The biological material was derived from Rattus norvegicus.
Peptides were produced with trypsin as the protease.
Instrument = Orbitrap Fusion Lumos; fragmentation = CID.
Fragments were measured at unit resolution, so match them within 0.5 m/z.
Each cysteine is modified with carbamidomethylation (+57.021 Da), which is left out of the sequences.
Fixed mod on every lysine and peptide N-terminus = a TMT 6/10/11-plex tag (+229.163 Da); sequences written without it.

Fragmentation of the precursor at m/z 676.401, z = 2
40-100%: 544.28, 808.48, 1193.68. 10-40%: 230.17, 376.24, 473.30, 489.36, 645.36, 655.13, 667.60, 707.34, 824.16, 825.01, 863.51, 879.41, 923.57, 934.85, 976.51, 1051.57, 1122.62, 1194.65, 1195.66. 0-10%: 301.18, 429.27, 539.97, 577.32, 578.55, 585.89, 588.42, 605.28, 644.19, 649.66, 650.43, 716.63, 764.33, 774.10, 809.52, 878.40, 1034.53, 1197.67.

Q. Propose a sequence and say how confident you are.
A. AQDYGVLK
Estimated confidence: high, 99%

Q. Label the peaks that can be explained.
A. b3+ = 544.28, y5+ = 808.48, parent-H2O++ = 667.60, b7+ = 976.51, y1+ = 376.24, b6+ = 863.51, y4+ = 645.36, y2+ = 489.36, y7+ = 1051.57, y6+ = 923.57, b4+ = 707.34, b5+ = 764.33, b1+ = 301.18, b2+ = 429.27, y7-NH3+ = 1034.53, y3+ = 588.42, y5+ M+1 = 809.52

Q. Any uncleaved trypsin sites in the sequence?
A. No missed cleavages.